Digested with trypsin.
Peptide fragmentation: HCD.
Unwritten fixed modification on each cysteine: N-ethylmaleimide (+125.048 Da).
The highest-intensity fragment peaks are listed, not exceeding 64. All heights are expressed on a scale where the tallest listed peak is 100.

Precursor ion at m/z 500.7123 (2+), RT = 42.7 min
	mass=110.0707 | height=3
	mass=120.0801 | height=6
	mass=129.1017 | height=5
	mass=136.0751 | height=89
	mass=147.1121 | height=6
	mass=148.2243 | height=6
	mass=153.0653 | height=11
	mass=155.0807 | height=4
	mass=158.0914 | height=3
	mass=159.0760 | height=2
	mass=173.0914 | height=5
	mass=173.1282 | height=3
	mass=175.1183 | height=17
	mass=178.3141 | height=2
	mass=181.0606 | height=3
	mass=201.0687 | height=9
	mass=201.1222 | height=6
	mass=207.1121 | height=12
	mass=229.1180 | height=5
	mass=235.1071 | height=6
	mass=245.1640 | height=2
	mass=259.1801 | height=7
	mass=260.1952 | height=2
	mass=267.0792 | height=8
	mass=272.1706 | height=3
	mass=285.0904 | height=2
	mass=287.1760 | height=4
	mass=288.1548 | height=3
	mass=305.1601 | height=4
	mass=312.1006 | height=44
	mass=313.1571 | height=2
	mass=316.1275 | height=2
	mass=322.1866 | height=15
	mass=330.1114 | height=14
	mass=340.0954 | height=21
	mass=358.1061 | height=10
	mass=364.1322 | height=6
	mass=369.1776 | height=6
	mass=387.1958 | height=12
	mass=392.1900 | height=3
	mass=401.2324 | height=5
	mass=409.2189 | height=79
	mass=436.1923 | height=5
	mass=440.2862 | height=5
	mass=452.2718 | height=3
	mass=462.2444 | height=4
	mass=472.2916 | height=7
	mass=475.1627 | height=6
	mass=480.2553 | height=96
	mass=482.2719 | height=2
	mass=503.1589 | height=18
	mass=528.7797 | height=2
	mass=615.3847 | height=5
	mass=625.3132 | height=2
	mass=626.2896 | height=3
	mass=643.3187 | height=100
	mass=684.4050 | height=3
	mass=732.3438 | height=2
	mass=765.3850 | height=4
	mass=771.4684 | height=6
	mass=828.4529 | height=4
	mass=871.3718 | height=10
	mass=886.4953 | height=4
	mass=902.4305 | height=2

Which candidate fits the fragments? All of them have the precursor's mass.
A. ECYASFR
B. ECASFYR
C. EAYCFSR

Option A.

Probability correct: 0.99
Peak annotations:
  120.0801 immonium F
  136.0751 immonium Y
  158.0914 y1-17
  159.0760 internal AS
  175.1183 y1
  207.1121 internal YA-28
  235.1071 internal YA
  305.1601 y2-17
  313.1571 y5-18^2
  322.1866 y2
  330.1114 a2
  340.0954 b2-18
  358.1061 b2
  392.1900 y3-17
  409.2189 y3
  436.1923 y6^2
  462.2444 y4-18
  480.2553 y4
  503.1589 b3-18
  625.3132 y5-18
  626.2896 y5-17
  643.3187 y5
  871.3718 y6